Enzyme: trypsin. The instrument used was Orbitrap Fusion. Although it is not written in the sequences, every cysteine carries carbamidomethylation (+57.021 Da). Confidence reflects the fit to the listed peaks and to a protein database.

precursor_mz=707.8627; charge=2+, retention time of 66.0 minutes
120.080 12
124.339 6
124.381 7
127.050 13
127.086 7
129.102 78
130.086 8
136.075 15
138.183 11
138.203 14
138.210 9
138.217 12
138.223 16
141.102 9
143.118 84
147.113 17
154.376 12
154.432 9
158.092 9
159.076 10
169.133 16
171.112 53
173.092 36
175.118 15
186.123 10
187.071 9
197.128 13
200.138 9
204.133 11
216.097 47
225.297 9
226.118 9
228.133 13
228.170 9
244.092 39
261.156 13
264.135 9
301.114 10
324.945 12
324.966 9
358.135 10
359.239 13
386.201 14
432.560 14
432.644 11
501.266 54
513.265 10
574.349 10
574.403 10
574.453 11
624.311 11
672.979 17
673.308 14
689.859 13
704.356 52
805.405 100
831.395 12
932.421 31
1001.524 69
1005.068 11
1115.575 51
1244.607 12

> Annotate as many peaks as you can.
143.118 a2 | 158.092 y1-NH3 | 159.076 int. EG-CO | 169.133 int. PV-CO | 171.112 b2 | 175.118 y1 | 187.071 int. EG | 197.128 int. PV | 244.092 int. EGG | 359.239 y3 | 501.266 y9 2+ | 704.356 y6 | 805.405 y7 | 1001.524 y9 | 1115.575 y11 | 1244.607 y12

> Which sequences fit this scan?
GLEGGPVTTEDALR
Match confidence: 0.99

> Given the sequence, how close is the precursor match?
Error in ppm: +0.6 (calculated m/z 707.8623).

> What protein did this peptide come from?
NAD(P)-binding domain-containing protein (LOC123070463, A0A9R1FK39), residues 173 to 186 (shared; other genes: 2).

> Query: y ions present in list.
y1, y3, y6, y7, y9, y11 and y12.

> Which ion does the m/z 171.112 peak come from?
m/z 171.112 is assigned as b2, that is, the first 2 residues (GL), charge 1+.